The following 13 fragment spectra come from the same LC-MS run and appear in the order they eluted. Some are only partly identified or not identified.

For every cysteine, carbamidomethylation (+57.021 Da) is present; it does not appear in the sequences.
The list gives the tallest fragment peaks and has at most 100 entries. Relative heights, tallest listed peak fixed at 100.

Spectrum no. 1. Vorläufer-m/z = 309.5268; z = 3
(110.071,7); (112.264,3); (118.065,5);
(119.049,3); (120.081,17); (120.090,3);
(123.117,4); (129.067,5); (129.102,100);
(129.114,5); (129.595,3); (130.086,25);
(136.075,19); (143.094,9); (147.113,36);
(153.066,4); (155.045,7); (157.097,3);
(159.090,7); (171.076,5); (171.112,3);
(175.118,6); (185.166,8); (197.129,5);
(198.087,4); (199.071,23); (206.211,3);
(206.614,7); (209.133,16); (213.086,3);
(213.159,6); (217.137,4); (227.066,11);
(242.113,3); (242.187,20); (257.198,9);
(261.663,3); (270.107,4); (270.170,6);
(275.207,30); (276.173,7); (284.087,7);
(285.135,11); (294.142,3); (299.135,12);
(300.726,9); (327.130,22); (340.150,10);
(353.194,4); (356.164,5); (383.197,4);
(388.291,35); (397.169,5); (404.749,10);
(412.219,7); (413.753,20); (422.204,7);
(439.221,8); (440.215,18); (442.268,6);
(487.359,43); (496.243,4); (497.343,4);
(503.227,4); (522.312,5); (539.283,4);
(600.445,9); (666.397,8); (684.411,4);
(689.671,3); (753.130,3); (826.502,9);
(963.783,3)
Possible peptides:
  GASE(-h2o)IVLKK, 0.50
  GAS(-h2o)EIVLKK, 0.40
The site of the modification is ambiguous.
Annotated peaks (first sequence): y1 147.11 | y2 275.21 | y3 388.29 | y4 487.36 | y5 600.45 | y5++ 300.73 | b2 129.07 | b4 327.13 | b5 440.22 | b6 539.28 | y1-H2O 129.10 | y1-NH3 130.09 | y2-H2O 257.20 | y2-NH3++ 129.60 | b3-H2O 198.09 | b5-H2O 422.20 | a4 299.14 | a5 412.22 | internal ASE(-h2o) 270.11

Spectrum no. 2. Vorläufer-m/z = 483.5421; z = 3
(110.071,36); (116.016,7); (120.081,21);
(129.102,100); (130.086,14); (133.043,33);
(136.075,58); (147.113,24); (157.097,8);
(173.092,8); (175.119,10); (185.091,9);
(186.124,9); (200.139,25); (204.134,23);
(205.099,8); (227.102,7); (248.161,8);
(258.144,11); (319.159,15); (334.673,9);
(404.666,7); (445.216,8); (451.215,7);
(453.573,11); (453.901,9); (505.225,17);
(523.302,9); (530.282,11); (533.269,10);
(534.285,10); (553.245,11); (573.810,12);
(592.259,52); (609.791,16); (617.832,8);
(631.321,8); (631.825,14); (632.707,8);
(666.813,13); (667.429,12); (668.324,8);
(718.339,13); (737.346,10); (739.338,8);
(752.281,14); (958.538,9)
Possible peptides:
  AKFGEYCSGEDGK at M+1, 0.99
Modifications: only the fixed ones | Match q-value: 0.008
Annotated peaks: y1 147.11 | y2 204.13 | y3 319.16 | y5 505.23 | y6 592.26 | y7 752.28 | b2 200.14 | b5 533.27 | y1-H2O 129.10 | y1-NH3 130.09 | y2-H2O 186.12 | F immonium 120.08 | C(cam) immonium 133.04 | Y immonium 136.08

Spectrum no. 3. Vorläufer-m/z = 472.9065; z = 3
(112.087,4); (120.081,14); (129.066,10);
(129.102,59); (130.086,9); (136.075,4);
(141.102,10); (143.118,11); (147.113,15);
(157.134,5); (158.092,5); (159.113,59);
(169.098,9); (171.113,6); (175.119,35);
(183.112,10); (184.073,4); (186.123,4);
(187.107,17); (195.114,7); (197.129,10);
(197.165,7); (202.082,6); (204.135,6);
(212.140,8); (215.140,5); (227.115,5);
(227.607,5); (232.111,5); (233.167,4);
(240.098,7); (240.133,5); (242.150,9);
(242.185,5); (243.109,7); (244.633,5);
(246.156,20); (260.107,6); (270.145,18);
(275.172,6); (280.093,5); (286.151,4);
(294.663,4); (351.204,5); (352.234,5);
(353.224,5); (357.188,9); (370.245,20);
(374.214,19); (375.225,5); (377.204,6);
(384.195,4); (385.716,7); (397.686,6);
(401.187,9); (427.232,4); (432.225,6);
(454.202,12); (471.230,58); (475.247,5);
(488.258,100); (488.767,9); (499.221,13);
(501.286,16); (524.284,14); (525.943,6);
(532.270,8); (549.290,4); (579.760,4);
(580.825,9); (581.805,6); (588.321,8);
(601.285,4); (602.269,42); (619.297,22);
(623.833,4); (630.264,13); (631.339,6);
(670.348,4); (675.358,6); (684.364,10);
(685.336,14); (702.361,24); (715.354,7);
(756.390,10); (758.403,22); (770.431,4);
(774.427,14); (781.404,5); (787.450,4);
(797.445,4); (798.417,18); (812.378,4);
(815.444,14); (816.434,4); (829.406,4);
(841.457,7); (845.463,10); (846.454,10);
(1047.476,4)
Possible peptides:
  KIQMSNLMN(-nh3)QAR, 0.70
Annotated peaks: y1 175.12 | y2 246.16 | y3 374.21 | y4 471.23 | y5 602.27 | y6 715.35 | y7 829.41 | y9 1047.48 | b2 242.19 | b3 370.25 | b4 501.29 | b5 588.32 | b5++ 294.66 | b6 702.36 | b7 815.44 | y1-NH3 158.09 | y3-NH3 357.19 | y4-NH3 454.20 | y4-NH3++ 227.61 | y7-NH3 812.38 | y10-NH3++ 579.76 | b3-H2O 352.23 | b3-NH3 353.22 | b5-NH3++ 286.15 | b6-NH3 685.34 | b7-NH3 798.42 | a7 787.45 | R-NH3 immonium 112.09

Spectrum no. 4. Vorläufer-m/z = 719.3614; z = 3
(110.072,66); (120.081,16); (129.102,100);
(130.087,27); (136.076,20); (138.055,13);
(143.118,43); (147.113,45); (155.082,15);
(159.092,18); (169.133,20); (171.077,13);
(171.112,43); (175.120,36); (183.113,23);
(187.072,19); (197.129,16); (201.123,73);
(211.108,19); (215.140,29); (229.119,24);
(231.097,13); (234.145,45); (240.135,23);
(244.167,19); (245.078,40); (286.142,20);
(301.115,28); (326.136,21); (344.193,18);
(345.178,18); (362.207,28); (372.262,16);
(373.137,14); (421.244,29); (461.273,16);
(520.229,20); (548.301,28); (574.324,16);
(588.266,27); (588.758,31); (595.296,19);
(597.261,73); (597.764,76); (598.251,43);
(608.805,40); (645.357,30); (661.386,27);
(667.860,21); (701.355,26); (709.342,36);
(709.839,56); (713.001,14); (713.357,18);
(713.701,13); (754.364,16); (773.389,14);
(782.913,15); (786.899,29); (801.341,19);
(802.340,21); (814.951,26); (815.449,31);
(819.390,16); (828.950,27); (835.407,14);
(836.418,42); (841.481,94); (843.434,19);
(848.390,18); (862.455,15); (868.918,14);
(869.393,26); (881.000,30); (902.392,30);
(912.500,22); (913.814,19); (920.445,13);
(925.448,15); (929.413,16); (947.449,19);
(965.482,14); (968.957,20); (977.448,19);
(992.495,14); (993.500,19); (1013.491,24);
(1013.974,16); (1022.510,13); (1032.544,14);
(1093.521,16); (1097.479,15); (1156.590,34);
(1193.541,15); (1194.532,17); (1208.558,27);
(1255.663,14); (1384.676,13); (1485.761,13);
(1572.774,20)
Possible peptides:
  VADGQISTEVS(fo)EAPVASDKPK, 0.85
Modifications: formylation on S11 | Error: -1.0 ppm | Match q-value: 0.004
Annotated peaks: y1 147.11 | y2 244.17 | y3 372.26 | y5 574.32 | y6 645.36 | y8 841.48 | y8++ 421.24 | y9 912.50 | y11 1156.59 | y12 1255.66 | y13 1384.68 | y14 1485.76 | y15 1572.77 | y15++ 786.90 | y16++ 843.43 | y19++ 993.50 | b2 171.11 | b3 286.14 | y1-H2O 129.10 | y1-NH3 130.09 | b8-H2O 754.36 | a2 143.12 | parent-H2O+++ 713.36 | parent-NH3+++ 713.70 | internal DGQ 301.12

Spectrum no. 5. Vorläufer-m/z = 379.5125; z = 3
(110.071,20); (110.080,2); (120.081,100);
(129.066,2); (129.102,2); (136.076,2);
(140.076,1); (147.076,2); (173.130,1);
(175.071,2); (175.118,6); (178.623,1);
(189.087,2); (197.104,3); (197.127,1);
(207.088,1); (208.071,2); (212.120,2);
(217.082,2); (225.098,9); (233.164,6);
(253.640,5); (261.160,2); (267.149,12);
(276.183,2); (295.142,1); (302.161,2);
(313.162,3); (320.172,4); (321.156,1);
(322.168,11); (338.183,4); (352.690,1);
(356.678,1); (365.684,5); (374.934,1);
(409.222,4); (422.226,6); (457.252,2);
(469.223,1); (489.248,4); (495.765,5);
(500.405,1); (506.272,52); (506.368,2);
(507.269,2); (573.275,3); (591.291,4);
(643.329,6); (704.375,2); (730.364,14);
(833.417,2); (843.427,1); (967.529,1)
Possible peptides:
  SSEEIES(-h2o)AFR, 0.25
  SSEEIE(-h2o)SAFR, 0.20
The site of the modification is ambiguous.
Annotated peaks (first sequence): y1 175.12 | y5 591.29 | y6 704.38 | y6++ 352.69 | y7 833.42 | b2 175.07 | y5-H2O 573.28 | a2 147.08 | F immonium 120.08

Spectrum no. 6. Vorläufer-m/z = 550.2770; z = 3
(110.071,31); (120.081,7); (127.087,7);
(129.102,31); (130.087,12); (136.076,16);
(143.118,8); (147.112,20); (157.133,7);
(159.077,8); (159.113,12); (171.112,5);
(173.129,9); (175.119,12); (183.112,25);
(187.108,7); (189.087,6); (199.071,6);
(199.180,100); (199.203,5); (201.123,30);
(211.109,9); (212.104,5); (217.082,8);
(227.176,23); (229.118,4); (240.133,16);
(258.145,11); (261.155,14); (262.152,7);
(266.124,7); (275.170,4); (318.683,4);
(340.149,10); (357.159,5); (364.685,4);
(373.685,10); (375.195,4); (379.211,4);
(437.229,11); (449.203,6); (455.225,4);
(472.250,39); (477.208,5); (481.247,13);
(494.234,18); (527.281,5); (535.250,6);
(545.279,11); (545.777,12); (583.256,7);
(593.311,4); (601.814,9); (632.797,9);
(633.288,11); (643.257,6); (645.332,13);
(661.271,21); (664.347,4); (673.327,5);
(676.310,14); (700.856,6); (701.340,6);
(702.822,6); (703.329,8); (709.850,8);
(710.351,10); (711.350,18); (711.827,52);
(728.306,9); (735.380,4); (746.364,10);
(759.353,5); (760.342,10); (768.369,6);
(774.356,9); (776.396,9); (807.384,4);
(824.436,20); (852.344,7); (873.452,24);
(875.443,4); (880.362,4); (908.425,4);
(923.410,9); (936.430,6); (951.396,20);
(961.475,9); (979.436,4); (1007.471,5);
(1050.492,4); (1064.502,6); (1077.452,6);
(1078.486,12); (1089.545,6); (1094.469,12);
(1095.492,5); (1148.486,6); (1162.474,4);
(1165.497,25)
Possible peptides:
  LIASVADDEAAVPNNK and a sodium ion in place of a proton (+21.982 Da), position not fixed by the fragments, 0.90
From protein: L-lactate dehydrogenase B chain (Ldhb, P16125) | Position in protein: 8-23 | Organism: Mus musculus
Annotated peaks: y1 147.11 | y2 261.16 | y3 375.20 | y4 472.25 | y9 979.44 | y10 1094.47 | y11 1165.50 | y11++ 583.26 | y12++ 632.80 | y13++ 676.31 | y14++ 711.83 | y15++ 768.37 | b2 227.18 | b8 807.38 | b9 936.43 | b10 1007.47 | b11 1078.49 | y1-H2O 129.10 | y1-NH3 130.09 | y4-NH3 455.23 | y8-H2O 824.44 | y10-NH3 1077.45 | y11-NH3 1148.49 | y14-H2O++ 702.82 | y15-H2O++ 759.35 | a2 199.18 | internal ASV-H2O 240.13 | internal ASV 258.15 | y14-H2O++ M+1 703.33

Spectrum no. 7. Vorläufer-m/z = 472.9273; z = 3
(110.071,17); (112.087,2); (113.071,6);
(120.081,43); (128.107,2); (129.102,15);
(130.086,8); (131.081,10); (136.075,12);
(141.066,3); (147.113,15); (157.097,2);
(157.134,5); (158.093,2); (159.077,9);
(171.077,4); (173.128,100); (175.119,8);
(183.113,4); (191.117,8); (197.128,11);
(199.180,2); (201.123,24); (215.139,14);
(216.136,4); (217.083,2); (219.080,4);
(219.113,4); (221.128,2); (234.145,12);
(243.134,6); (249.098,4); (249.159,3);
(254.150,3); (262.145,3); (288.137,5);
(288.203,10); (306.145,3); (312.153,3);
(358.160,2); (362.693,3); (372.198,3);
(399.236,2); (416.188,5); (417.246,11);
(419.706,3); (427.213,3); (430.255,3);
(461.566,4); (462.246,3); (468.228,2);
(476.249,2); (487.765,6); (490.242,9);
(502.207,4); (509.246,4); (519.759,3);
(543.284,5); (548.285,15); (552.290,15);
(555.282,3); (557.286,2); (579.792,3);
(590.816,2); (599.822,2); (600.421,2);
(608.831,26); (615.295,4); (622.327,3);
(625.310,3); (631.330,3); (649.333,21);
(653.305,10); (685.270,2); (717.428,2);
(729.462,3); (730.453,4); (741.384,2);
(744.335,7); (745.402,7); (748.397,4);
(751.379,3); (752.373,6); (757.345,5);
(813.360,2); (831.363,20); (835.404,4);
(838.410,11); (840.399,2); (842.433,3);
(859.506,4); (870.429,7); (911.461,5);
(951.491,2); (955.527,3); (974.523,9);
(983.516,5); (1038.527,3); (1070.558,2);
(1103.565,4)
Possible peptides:
  SLLEDENRLISK, 0.99
Modifications: none | Error: -1.4 ppm | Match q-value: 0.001 | From protein: Metabotropic glycine receptor (Gpr158, Q8C419) | Position in protein: 1074-1085 | Organism: Mus musculus
Annotated peaks: y1 147.11 | y2 234.15 | y6 730.45 | y7 859.51 | y7++ 430.26 | y8 974.52 | y8++ 487.77 | y9 1103.57 | y9++ 552.29 | y10++ 608.83 | b2 201.12 | b9 1070.56 | y1-H2O 129.10 | y1-NH3 130.09 | y2-H2O 216.14 | y9-H2O++ 543.28 | y10-H2O++ 599.82 | b2-H2O 183.11 | a2 173.13 | internal LED 358.16 | R-NH3 immonium 112.09

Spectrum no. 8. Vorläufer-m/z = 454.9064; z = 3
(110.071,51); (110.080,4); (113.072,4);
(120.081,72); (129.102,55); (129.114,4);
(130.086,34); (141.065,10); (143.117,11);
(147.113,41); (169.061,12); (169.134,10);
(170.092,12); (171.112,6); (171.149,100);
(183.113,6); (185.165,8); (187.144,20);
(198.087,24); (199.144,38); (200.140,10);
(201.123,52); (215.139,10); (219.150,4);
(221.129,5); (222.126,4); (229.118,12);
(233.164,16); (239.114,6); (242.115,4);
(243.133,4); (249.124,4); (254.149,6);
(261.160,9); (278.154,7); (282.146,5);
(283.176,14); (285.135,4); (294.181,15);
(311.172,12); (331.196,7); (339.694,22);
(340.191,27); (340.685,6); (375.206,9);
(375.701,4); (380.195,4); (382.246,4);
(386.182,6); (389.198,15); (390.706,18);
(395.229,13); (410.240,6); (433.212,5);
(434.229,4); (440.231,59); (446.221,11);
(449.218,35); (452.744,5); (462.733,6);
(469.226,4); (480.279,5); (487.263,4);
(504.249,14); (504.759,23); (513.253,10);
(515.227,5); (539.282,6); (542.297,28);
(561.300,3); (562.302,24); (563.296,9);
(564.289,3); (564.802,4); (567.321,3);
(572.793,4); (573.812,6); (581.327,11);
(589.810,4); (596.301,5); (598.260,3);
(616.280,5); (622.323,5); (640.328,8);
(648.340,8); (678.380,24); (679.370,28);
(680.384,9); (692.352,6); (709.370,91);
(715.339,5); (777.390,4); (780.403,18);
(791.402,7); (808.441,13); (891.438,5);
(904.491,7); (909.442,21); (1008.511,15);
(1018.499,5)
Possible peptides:
  T(-h2o)TGIVETHFTFK, 0.60
  TT(-h2o)GIVETHFTFK, 0.25
The site of the modification is ambiguous.
Annotated peaks (first sequence): y1 147.11 | y2 294.18 | y3 395.23 | y4 542.30 | y6 780.40 | y6++ 390.71 | y7 909.44 | y8 1008.51 | y8++ 504.76 | y9++ 561.30 | y10++ 589.81 | y11++ 640.33 | b3 242.12 | y1-H2O 129.10 | y1-NH3 130.09 | y7-H2O 891.44 | y7-H2O++ 446.22 | internal THF 386.18 | internal ETHF 515.23 | H immonium 110.07 | F immonium 120.08

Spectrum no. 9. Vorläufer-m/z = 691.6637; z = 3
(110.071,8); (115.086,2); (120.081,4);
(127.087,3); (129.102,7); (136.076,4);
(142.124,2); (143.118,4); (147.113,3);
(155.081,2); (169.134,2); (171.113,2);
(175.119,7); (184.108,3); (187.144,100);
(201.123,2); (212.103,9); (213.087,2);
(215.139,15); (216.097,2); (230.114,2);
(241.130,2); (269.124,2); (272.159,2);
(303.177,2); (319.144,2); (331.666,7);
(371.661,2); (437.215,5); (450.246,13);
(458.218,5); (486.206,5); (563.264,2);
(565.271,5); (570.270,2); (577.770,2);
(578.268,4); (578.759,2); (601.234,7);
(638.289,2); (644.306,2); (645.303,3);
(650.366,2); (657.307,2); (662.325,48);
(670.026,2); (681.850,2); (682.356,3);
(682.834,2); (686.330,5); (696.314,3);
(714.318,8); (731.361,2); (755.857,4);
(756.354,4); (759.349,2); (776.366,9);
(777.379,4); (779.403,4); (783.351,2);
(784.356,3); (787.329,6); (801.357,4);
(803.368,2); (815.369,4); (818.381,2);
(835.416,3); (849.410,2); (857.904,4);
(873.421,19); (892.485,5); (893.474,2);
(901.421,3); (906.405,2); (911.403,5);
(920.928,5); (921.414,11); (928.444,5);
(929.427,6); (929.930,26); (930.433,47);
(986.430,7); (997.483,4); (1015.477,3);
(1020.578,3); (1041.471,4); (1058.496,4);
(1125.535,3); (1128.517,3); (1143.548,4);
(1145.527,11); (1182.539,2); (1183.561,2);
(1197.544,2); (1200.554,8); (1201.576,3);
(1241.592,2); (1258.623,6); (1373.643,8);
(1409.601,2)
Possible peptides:
  TIGSFGHDLSQGPNPDFQR, 0.99
Modifications: none | Error: -0.9 ppm | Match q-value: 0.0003 | From protein: Pyridoxal phosphate homeostasis protein (Plpbp, Q9Z2Y8) | Position in protein: 182-200 | Organism: Mus musculus
Annotated peaks: y1 175.12 | y2 303.18 | y3 450.25 | y4 565.27 | y5 662.33 | y5++ 331.67 | y6 776.37 | y7 873.42 | y7++ 437.22 | y8 930.43 | y9 1058.50 | y10 1145.53 | y11 1258.62 | y12 1373.64 | y13++ 755.86 | y14++ 784.36 | y15++ 857.90 | y16++ 901.42 | y17++ 929.93 | b2 215.14 | b3 272.16 | b8 815.37 | b9 928.44 | b10 1015.48 | b11 1143.55 | b12 1200.55 | y5-H2O 644.31 | y5-NH3 645.30 | y6-NH3 759.35 | y9-NH3 1041.47 | y10-NH3 1128.52 | y11-NH3 1241.59 | y17-H2O++ 920.93 | y17-NH3++ 921.41 | b10-H2O 997.48 | b11-H2O 1125.54 | b11-H2O++ 563.26 | b12-H2O 1182.54 | b12-NH3 1183.56 | b16-H2O++ 803.37 | a2 187.14 | internal GP-CO 127.09 | internal IG-CO 143.12 | internal GP 155.08 | internal IG 171.11 | internal PN-CO 184.11 | internal LS 201.12 | internal PN 212.10 | internal PD 213.09 | internal SQ 216.10 | internal GPN 269.12 | H immonium 110.07 | F immonium 120.08 | y13++ M+1 756.35

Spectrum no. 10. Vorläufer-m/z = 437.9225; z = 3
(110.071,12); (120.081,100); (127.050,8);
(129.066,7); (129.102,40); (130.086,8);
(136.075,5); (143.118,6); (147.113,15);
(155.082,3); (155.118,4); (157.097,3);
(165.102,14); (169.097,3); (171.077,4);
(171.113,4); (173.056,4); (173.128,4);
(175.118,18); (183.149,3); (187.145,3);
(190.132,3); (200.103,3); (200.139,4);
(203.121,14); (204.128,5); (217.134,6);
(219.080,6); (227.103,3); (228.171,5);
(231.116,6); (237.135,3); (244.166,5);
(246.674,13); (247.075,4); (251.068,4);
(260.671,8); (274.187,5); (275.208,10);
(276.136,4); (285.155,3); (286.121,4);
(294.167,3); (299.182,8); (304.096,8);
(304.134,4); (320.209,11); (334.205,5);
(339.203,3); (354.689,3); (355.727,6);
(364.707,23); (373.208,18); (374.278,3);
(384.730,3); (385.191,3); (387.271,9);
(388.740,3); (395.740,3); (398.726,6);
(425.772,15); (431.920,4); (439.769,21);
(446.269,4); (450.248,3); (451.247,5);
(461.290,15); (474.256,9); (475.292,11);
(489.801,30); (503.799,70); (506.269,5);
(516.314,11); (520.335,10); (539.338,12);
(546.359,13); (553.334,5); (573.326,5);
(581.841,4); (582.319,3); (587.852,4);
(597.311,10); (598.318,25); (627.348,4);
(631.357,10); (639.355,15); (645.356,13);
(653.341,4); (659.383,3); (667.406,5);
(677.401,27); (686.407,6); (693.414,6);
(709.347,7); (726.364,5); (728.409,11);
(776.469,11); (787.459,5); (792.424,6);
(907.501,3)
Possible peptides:
  HRLLFEELVR, 0.99
Modifications: none | Error: -0.2 ppm | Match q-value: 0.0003 | From protein: Isoform M1 of Pyruvate kinase PKM (Pkm, P52480-2) | Position in protein: 391-400 | Organism: Mus musculus
Annotated peaks: y1 175.12 | y2 274.19 | y3 387.27 | y4 516.31 | y5 645.36 | y6 792.42 | y9++ 587.85 | b2 294.17 | b3++ 204.13 | b4 520.34 | b4++ 260.67 | b5 667.41 | b5++ 334.21 | b6++ 398.73 | y5-H2O 627.35 | parent-H2O+++ 431.92 | H immonium 110.07 | F immonium 120.08

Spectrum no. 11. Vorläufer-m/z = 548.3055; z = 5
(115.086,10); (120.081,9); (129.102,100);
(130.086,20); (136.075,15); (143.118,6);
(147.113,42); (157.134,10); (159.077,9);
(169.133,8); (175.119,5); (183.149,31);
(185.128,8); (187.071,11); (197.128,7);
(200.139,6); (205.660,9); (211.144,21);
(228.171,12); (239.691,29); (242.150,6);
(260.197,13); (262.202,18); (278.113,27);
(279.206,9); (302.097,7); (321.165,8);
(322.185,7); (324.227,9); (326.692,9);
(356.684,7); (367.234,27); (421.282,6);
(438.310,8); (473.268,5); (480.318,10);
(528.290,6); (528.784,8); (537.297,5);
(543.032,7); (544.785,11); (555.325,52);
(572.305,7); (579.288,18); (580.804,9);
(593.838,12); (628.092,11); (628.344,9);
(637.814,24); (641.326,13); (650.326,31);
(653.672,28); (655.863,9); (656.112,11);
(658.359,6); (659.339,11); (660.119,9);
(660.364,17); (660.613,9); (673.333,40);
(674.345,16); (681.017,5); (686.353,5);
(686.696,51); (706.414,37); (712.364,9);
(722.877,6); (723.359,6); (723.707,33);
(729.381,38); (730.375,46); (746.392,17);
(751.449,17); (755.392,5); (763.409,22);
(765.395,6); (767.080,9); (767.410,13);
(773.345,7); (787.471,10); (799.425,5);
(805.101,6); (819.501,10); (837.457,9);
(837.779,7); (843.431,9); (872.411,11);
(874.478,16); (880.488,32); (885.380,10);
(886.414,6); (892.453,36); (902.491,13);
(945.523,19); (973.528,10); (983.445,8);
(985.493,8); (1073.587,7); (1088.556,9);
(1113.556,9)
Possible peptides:
  VKPLLQ(deam)VTRQEEELQAKDEELLK, 0.40
  VKPLLQVTRQ(deam)EEELQAKDEELLK, 0.35
  VKPLLQVTRQEEELQAKDEELLK at M+1, 0.15
Annotated peaks (first sequence): y1 147.11 | y2 260.20 | y6 746.39 | y7 874.48 | y8 945.52 | y8++ 473.27 | y9 1073.59 | y9++ 537.30 | y10++ 593.84 | y11++ 658.36 | y12++ 722.88 | y16+++ 653.67 | y17+++ 686.70 | y19+++ 767.41 | y20+++ 805.10 | y21+++ 837.46 | b2 228.17 | b4 438.31 | y1-H2O 129.10 | y1-NH3 130.09 | y9-H2O++ 528.29 | y9-NH3++ 528.78 | b2-NH3 211.14 | b4-NH3 421.28 | internal PLL 324.23

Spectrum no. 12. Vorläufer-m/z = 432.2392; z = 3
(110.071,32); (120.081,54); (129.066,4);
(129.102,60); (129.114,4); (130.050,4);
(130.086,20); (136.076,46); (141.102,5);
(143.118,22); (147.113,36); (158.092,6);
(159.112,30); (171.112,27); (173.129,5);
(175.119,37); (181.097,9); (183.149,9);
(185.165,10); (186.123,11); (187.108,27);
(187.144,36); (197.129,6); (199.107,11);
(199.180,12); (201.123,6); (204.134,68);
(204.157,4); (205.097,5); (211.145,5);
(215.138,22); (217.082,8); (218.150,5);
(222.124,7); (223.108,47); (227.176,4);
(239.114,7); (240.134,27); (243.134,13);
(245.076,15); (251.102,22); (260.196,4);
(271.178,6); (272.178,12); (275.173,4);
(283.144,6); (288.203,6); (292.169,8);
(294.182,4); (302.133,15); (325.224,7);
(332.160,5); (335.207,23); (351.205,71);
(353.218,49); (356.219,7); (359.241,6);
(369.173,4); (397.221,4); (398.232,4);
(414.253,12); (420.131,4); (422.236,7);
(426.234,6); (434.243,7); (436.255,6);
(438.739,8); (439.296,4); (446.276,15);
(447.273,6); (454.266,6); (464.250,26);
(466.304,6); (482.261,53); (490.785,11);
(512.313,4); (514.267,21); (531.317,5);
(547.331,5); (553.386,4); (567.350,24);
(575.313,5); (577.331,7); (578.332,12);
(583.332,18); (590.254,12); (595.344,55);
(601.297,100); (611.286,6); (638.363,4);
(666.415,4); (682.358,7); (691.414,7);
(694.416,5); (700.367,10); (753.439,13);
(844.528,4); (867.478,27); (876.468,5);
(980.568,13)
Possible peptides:
  E(-h2o)KLELVSYFGK, 0.85
Modifications: dehydration on E1 | Error: -0.9 ppm | From protein: 2',3'-cyclic-nucleotide 3'-phosphodiesterase (Cnp, P16330) | Position in protein: 233-243 | Organism: Mus musculus
Annotated peaks: y1 147.11 | y2 204.13 | y3 351.21 | y4 514.27 | y5 601.30 | y6 700.37 | b2 240.13 | b3 353.22 | b4 482.26 | b5 595.34 | b6 694.42 | y1-H2O 129.10 | y1-NH3 130.09 | y2-H2O 186.12 | y2-NH3 187.11 | y6-H2O 682.36 | y10-H2O++ 583.33 | b2-H2O 222.12 | b2-NH3 223.11 | b3-H2O 335.21 | b4-H2O 464.25 | b5-H2O 577.33 | a3 325.22 | a4 454.27 | a5 567.35 | a6 666.42 | parent-H2O+++ 426.23 | internal FG 205.10 | internal LE-CO 215.14 | internal LE 243.13 | internal SY 251.10 | internal LEL 356.22 | F immonium 120.08 | Y immonium 136.08

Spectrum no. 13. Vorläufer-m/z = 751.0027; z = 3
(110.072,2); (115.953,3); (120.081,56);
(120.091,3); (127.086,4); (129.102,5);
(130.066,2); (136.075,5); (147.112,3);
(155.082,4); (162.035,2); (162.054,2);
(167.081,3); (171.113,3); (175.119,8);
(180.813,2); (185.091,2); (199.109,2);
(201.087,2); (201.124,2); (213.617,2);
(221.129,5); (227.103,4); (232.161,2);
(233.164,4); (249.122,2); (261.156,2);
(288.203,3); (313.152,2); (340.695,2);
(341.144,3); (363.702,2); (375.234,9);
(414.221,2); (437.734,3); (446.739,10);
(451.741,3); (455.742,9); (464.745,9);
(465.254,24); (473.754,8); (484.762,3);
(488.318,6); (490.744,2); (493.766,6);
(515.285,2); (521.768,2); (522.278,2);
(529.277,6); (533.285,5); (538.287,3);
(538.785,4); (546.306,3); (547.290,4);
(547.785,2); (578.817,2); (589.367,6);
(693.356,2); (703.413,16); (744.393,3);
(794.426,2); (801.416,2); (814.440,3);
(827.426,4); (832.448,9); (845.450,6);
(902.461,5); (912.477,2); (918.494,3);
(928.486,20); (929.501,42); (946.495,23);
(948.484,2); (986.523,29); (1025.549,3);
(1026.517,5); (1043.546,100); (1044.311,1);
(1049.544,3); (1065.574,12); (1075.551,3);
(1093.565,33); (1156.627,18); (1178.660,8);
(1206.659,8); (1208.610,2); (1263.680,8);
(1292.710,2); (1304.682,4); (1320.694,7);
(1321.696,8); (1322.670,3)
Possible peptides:
  AAGEECPM(ox)FTPPGGETVEQVK at M+1, 0.25
Annotated peaks: y1 147.11 | y6 703.41 | y7 832.45 | y9 946.50 | y9++ 473.75 | y10 1043.55 | y10++ 522.28 | y1-H2O 129.10 | y7-H2O 814.44 | y9-H2O 928.49 | y9-H2O++ 464.75 | y10-NH3 1026.52 | F immonium 120.08

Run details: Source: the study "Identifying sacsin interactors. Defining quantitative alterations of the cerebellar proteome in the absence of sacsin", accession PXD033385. The study's record names Homo sapiens and Mus musculus. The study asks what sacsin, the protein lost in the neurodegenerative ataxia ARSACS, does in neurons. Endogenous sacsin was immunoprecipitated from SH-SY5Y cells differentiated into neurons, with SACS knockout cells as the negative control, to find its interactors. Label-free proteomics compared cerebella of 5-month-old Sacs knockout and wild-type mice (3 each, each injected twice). Sample details: strain: C57BL/6; material: cerebellum; genotype: Sacs knockout; extract: whole tissue lysate (8 M urea); method: Orbitrap Exploris 480. Enzymatic digestion was performed using trypsin. Acquired with HCD fragmentation.